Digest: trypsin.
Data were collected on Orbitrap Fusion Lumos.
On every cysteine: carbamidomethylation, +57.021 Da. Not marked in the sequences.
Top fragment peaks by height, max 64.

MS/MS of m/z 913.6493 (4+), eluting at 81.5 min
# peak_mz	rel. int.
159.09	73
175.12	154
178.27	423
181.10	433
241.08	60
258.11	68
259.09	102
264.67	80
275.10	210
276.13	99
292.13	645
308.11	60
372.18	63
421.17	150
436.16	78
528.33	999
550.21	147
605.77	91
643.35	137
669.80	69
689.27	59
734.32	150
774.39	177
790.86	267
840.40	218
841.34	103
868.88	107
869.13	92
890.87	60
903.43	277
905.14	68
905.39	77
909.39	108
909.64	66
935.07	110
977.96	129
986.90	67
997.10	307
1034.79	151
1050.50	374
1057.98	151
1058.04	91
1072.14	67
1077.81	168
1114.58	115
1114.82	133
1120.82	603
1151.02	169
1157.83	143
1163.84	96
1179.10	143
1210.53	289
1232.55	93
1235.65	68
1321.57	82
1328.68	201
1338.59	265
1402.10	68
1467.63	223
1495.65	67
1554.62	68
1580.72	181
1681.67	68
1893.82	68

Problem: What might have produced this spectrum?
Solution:
* YQEEIWSDHYWCFQVLEQCFEMDPQKR	confident

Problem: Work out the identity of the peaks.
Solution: 175.12 [y1], 528.33 [y4], 264.67 [y4++], 643.35 [y5], 774.39 [y6], 903.43 [y7], 1050.50 [y8], 1210.53 [y9], 605.77 [y9++], 1338.59 [y10], 669.80 [y10++], 1467.63 [y11], 734.32 [y11++], 1580.72 [y12], 790.86 [y12++], 840.40 [y13++], 977.96 [y15++], 1057.98 [y16++], 1151.02 [y17++], 1232.55 [y18++], 1402.10 [y21++], 935.07 [y21+++], 997.10 [y22+++], 1034.79 [y23+++], 1077.81 [y24+++], 1120.82 [y25+++], 292.13 [b2], 421.17 [b3], 550.21 [b4], 986.90 [b14++], 1321.57 [y10-NH3], 275.10 [b2-NH3], 909.39 [prec-NH3++++], 241.08 [internal EE-H2O], 258.11 [internal QE], 259.09 [internal EE], 276.13 [internal FQ], 308.11 [internal CF], 372.18 [internal EEI], 436.16 [internal CFQ], 159.09 [imm W], 909.64 [prec-NH3++++ isotope]

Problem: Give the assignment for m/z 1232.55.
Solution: The signal at m/z 1232.55 corresponds to y18++, namely the last 18 residues (YWCFQVLEQCFEMDPQKR), charge 2+.

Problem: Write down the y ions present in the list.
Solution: y1, y4, y5, y6, y7, y8, y9, y10, y11, y12, y13, y15, y16, y17, y18, y21, y22, y23, y24 and y25.

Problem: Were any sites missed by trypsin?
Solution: 1 missed, following K26.